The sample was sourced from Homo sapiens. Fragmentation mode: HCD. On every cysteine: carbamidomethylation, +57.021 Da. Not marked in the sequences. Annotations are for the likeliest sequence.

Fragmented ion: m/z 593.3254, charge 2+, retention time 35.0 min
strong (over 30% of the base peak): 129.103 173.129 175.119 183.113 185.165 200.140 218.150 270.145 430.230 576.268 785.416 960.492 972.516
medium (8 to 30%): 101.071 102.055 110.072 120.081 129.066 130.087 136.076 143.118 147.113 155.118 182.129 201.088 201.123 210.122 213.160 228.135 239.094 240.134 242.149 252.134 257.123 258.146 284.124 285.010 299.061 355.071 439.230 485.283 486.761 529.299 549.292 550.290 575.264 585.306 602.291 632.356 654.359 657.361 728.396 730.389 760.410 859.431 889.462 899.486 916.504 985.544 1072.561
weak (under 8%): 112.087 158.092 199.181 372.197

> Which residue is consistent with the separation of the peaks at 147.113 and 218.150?
The interval measures 71.037 and matches alanine (A), residue mass 71.037.

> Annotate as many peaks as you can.
  101.071 imm. Q
  129.103 y1-H2O
  130.087 y1-NH3
  147.113 y1
  173.129 a2
  183.113 b2-H2O
  200.140 y2-H2O
  201.123 b2
  218.150 y2
  240.134 int(SLG-H2O)
  242.149 int(LGA)
  257.123 int(GAQ)
  258.146 int(SLG)
  270.145 b3-H2O
  284.124 int(PDA)
  430.230 y4
  529.299 b6
  657.361 b7
  728.396 y7
  785.416 y8
  1072.561 y11

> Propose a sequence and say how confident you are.
LSSLGAQVPDAK (99%)

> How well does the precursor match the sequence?
theoretical_mz=593.3273; error=-3.2 ppm.

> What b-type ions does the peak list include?
b2, b6 and b7.